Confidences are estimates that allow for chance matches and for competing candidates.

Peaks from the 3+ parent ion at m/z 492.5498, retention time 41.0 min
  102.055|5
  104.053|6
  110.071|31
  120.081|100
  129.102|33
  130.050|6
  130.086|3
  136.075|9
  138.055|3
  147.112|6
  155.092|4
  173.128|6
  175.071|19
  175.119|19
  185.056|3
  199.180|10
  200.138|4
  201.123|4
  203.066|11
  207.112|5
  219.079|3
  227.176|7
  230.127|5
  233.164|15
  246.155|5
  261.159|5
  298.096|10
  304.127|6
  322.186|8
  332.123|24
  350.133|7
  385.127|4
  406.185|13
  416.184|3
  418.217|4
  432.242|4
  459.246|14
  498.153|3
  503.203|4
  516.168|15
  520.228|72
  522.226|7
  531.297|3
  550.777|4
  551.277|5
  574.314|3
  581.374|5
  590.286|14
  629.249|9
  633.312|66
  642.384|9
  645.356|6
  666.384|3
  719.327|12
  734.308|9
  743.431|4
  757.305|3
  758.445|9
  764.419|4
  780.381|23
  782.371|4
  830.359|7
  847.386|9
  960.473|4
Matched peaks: 175.12 = y1 +R | 322.19 = y2 +F | 459.25 = y3 +H | 230.13 = y3^2 | 590.29 = y4 +M | 719.33 = y5 +E | 847.39 = y6 +Q | 960.47 = y7 +L | 298.10 = b2 +HC[Carbamidomethyl] | 385.13 = b3 +S | 516.17 = b4 +M | 629.25 = b5 +L | 757.31 = b6 +Q | 830.36 = y6-NH3 | 498.15 = b4-H2O | 102.06 = E immonium | 104.05 = M immonium | 110.07 = H immonium | 120.08 = F immonium
Peptide call: HC[Carbamidomethyl]SMLQEMHFR, near certain
Chemical formula: C61H94N20O17S3; Theoretical neutral mass: 1474.6268 Da; Explained intensity: 37%; From protein: Agenet-like domain-containing protein (100121281, A0A7M7HC41); Measured neutral mass: 1474.628 Da
Likely also present: DSFLNC[Carbamidomethyl]AR (2+), giving 203.07 = b2 | 246.16 = y2 | 350.13 = b3 | 406.19 = y3 | 520.23 = y4 | 633.31 = y5 | 780.38 = y6

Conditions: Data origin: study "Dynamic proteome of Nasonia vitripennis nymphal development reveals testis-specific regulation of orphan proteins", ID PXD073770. Species: Nasonia vitripennis. Enzymatic digestion was performed using trypsin. Measurements were performed with Q Exactive HF as the instrument.